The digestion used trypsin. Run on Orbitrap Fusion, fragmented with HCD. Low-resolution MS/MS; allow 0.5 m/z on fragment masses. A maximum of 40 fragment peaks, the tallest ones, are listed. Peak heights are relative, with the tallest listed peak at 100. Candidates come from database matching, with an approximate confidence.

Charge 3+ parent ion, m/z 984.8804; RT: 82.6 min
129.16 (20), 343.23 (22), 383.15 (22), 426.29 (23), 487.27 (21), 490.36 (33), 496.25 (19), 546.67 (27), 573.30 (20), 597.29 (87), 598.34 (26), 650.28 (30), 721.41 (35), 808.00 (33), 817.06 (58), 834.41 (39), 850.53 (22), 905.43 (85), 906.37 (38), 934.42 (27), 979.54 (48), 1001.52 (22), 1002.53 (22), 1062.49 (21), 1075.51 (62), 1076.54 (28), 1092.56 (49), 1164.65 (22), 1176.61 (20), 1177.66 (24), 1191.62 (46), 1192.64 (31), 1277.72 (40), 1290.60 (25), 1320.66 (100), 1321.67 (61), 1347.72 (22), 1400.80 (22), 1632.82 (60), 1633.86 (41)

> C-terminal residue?
R (arginine).

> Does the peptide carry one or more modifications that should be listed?
Yes. The peptide carries the following: carbamylation on K5.

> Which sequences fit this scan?
RGVLK(+43.01)PGVELVEPTSGNTGIALAYVAAAR
Estimated confidence: 0.90

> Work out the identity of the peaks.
[(1320.66, "b12 or y26(2+)"), (597.29, "b5"), (905.43, "y9"), (1075.51, "y11"), (1632.82, "y17"), (817.06, "y17(2+)"), (1092.56, "b10"), (979.54, "b9"), (1191.62, "b11"), (1633.86, "y17 iso1"), (834.41, "y8"), (906.37, "y9 iso1"), (721.41, "y7"), (490.36, "b9(2+)"), (808.00, "y17-H2O(2+)"), (1192.64, "b11 iso1"), (650.28, "y6"), (1076.54, "y11 iso1"), (546.67, "b10(2+)"), (598.34, "b5 iso1"), (1290.60, "y13"), (426.29, "b4"), (1347.72, "y14"), (1001.52, "y10-NH3"), (850.53, "b8"), (1400.80, "b13-NH3"), (487.27, "y5"), (129.16, "a1"), (1176.61, "y12")]